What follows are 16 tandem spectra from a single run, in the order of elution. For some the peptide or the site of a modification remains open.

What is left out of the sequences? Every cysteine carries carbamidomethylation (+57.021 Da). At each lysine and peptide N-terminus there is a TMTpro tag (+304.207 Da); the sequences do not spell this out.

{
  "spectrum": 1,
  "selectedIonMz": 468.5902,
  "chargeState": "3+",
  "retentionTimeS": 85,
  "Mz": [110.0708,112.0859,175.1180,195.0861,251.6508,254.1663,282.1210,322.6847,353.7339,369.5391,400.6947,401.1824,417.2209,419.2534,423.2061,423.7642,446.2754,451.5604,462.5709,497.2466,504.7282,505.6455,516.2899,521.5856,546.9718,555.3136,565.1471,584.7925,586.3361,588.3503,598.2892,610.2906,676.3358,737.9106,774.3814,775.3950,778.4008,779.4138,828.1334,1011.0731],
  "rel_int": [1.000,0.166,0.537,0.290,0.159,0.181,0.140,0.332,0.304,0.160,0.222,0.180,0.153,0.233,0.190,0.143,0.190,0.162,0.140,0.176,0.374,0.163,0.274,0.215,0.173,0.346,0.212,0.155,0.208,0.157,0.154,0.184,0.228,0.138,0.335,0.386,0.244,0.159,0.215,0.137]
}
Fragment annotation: no assignments
Possible peptides: unassigned

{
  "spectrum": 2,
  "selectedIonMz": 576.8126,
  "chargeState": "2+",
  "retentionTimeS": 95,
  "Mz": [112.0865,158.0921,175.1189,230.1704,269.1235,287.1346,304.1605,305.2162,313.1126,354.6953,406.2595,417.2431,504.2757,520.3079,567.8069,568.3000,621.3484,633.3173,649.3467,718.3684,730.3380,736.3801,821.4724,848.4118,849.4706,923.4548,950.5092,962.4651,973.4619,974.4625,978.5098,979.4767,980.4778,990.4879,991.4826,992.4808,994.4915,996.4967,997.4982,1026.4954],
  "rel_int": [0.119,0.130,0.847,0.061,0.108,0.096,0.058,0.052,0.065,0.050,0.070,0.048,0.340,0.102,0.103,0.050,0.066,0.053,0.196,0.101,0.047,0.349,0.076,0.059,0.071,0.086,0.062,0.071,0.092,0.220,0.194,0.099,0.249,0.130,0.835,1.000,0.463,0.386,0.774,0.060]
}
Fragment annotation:
y_1 +R	175.1189
y_2 +E	304.1605
y_3 +I	417.2431
y_5 +TD	633.3173
b_2 +SQ	520.3079
b_3 +T	621.3484
b_4 +D	736.3801
b_5 +I	849.4706
b_6 +E	978.5098
y_1-NH3	158.0921
y_2-NH3	287.1346
b_4-H2O	718.3684
a_5	821.4724
a_6	950.5092
precursor-H2O^2	567.8069
precursor-NH3^2	568.3000
imm(R-NH3)	112.0865
intact tag	305.2162
Possible peptides:
1) SQTDIER: 70%
2) anything else: 30%

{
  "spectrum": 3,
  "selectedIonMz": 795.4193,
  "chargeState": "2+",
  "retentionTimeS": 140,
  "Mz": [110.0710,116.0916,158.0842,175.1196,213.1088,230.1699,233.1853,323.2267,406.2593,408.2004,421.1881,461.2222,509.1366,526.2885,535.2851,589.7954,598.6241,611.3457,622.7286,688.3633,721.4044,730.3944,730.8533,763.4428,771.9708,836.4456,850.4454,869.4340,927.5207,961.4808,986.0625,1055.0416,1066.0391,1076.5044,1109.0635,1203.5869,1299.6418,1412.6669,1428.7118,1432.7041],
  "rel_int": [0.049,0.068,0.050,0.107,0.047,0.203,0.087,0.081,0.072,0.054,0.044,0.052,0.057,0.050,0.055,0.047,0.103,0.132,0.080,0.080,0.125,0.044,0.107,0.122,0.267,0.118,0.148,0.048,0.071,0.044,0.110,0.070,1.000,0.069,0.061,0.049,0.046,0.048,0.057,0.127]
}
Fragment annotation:
y_2 +CK	611.3457
y_4 +EE	869.4340
b_4	721.4044
b_5 +E	850.4454
b_6-H2O	961.4808
a_1	406.2593
Possible peptides:
1) ESSIEECK: 80%
2) anything else: 20%

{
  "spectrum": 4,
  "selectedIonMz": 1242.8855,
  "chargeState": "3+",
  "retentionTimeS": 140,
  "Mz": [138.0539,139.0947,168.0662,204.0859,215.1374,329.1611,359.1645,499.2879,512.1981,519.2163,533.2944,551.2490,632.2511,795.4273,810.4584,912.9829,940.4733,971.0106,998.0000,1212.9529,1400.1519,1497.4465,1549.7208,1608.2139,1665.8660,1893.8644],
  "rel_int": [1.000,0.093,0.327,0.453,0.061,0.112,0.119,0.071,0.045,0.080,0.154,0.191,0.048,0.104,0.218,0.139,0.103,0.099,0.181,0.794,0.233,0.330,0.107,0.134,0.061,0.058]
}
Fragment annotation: no assignments
Possible peptides: unknown

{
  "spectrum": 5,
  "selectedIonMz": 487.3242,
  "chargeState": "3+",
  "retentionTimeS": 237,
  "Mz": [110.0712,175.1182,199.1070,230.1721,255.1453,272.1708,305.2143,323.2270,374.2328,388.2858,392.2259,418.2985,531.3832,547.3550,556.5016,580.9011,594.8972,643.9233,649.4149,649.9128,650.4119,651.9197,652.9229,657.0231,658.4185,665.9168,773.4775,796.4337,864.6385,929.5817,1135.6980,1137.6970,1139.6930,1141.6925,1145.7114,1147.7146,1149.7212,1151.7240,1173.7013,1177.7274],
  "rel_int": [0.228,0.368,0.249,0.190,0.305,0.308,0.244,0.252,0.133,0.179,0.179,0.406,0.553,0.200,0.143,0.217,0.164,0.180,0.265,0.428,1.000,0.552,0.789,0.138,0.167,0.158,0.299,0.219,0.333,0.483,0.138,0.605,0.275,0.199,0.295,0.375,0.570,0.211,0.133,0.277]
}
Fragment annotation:
y_1 +R	175.1182
y_2 +P	272.1708
y_5 +PQK	929.5817
b_1 +L	418.2985
b_2 +L	531.3832
b_5^2 +PQK	594.8972
y_2-NH3	255.1453
int. PQK	658.4185
intact tag	305.2143
Possible peptides:
1) LLPQKPR: 65%
2) anything else: 35%

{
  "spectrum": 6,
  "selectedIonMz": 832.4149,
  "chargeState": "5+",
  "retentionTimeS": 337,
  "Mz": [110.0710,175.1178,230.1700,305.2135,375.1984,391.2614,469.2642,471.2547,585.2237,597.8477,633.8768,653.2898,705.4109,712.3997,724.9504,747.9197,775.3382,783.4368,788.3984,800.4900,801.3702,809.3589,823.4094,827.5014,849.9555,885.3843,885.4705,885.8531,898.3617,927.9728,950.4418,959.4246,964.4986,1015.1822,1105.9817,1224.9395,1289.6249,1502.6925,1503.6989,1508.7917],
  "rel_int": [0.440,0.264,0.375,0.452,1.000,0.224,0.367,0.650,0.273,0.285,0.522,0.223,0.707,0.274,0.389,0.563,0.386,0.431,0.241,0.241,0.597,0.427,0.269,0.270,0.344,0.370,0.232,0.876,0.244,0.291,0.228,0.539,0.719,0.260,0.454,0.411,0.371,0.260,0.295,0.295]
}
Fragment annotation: no assignments
Possible peptides: not identified

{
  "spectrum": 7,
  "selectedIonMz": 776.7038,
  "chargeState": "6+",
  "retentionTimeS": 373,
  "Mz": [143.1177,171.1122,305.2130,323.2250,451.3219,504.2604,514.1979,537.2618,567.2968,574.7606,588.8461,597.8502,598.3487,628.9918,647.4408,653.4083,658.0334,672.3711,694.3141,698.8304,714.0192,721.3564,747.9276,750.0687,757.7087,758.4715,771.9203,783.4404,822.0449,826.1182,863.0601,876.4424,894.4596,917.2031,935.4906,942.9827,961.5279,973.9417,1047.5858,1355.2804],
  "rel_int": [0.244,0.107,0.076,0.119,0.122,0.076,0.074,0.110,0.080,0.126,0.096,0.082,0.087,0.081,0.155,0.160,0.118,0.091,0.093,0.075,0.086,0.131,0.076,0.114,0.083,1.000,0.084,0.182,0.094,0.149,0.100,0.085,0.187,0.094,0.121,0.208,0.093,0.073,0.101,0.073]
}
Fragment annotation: no assignments
Possible peptides: unassigned

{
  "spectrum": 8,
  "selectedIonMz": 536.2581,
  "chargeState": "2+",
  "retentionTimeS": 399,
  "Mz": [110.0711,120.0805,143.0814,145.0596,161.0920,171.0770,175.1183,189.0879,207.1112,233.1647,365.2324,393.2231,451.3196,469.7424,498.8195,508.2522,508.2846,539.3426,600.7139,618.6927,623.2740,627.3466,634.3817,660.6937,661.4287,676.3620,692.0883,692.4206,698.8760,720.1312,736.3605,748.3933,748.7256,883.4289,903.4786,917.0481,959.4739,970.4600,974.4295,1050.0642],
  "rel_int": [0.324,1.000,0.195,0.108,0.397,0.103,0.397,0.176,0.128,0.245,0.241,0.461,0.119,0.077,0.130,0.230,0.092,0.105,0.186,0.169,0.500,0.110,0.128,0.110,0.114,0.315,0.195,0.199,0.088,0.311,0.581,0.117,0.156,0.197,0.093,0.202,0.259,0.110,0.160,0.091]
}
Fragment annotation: no assignments
Possible peptides: no peptide assigned

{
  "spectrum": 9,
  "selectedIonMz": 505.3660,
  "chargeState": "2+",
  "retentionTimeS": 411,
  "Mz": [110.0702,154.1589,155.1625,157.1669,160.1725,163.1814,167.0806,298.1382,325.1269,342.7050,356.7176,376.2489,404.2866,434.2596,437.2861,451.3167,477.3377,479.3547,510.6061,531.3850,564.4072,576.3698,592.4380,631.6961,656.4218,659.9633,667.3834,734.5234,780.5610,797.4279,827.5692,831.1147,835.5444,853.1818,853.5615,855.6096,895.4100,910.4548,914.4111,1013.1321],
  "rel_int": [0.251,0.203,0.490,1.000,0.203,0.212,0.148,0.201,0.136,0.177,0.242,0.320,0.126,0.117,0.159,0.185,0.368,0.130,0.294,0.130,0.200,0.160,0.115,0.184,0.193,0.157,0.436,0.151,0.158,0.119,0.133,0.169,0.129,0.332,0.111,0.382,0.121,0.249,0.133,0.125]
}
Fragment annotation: no assignments
Possible peptides: unknown

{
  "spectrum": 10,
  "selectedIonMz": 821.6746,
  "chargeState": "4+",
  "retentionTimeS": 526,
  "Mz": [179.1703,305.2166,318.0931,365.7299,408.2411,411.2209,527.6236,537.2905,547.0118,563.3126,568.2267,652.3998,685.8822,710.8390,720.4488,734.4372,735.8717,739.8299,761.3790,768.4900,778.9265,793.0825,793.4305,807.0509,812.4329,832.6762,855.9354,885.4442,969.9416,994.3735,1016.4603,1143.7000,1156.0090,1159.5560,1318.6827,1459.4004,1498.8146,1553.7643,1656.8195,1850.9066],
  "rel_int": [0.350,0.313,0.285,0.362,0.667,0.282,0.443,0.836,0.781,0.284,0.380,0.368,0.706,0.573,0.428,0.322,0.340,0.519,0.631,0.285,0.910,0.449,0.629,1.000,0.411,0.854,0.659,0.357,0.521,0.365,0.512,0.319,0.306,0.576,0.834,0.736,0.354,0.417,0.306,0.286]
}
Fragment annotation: no assignments
Possible peptides: no confident match

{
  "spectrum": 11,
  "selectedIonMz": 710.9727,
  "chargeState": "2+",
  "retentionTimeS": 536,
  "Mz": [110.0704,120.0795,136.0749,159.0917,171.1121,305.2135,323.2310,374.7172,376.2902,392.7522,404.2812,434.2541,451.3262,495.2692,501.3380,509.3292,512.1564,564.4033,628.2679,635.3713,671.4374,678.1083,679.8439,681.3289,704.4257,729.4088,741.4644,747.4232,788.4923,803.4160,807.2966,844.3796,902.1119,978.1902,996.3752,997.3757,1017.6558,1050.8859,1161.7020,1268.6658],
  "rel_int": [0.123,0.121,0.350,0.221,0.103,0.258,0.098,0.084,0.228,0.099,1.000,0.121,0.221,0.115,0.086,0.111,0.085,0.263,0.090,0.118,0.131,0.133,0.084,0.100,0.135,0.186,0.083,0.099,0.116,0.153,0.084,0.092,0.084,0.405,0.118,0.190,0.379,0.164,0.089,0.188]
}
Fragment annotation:
y_1 +K	451.3262
y_2 +I	564.4033
y_7	1017.6558
y_7^2	509.3292
b_1 +V	404.2812
b_2 +P	501.3380
b_4 +LG	671.4374
a_1	376.2902
intact tag	305.2135
Possible peptides:
1) VPLGSVIK: 70%
2) anything else: 30%

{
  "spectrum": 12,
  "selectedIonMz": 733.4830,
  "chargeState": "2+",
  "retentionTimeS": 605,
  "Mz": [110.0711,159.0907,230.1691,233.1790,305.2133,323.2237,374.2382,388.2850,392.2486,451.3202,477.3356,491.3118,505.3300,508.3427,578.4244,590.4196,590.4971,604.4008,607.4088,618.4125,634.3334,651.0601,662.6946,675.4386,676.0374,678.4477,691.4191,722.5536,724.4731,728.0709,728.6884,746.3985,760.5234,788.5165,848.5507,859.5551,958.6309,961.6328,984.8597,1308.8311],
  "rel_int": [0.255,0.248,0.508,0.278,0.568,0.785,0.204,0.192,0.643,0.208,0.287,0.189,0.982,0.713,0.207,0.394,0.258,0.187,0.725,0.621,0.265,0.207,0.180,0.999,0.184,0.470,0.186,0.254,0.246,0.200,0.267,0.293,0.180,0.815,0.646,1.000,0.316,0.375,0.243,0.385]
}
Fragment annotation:
y_1 +K	451.3202
y_2 +G	508.3427
y_3 +V	607.4088
y_5 +QL	848.5507
y_6 +I	961.6328
b_1 +S	392.2486
b_2 +L	505.3300
b_3 +I	618.4125
b_5 +QL	859.5551
b_6 +V	958.6309
y_2-NH3	491.3118
a_2	477.3356
a_3	590.4196
precursor-H2O^2	724.4731
intact tag	305.2133
Possible peptides:
1) SLIQLVGK: 35%
2) SLIQVLGK: 15%
3) anything else: 50%
Two adjacent residues could be the other way round.

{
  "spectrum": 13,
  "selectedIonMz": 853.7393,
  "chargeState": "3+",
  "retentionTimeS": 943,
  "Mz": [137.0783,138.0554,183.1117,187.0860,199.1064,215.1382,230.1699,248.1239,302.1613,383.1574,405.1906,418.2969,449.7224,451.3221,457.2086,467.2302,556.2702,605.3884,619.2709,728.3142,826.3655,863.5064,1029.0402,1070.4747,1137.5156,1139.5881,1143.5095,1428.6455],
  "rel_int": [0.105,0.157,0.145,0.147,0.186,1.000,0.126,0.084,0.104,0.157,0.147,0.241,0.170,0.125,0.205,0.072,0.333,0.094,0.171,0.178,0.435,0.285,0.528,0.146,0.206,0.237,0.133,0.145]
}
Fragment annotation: no assignments
Possible peptides: not identified

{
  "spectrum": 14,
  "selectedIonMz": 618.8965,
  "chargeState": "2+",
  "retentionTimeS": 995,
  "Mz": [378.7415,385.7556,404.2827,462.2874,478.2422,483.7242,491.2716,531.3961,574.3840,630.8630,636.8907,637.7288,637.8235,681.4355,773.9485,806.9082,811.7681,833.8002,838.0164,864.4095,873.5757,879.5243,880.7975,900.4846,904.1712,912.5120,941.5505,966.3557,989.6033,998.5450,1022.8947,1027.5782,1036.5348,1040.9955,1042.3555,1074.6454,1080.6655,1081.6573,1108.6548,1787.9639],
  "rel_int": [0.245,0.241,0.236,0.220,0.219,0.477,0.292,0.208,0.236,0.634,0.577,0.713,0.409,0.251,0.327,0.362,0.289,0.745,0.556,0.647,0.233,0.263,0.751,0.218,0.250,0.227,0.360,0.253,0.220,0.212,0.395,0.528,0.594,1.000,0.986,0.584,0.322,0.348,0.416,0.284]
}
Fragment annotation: no assignments
Possible peptides: no reliable match

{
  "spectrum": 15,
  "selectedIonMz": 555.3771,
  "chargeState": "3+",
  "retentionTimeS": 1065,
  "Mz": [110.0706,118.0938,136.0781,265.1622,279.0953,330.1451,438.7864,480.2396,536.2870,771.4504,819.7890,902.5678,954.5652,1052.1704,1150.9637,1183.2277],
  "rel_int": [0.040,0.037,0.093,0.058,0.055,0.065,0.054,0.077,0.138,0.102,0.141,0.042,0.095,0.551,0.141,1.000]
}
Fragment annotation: no assignments
Possible peptides: none found

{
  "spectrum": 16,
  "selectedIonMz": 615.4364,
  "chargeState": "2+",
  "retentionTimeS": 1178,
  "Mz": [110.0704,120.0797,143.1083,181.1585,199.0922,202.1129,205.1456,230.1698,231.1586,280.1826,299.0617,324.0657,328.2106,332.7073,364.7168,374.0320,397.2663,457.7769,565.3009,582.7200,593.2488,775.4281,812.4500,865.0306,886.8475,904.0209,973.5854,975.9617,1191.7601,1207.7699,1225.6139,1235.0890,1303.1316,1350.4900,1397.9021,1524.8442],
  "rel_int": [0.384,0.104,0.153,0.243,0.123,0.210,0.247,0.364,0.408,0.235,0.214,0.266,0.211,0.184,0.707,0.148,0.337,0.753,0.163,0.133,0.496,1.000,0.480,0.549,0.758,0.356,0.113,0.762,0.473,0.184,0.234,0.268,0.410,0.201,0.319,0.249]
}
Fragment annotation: no assignments
Possible peptides: not identified

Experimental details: The sample comes from Homo sapiens. Peptides were generated by digestion with trypsin. Fragment spectra were generated by HCD and measured on Orbitrap Astral.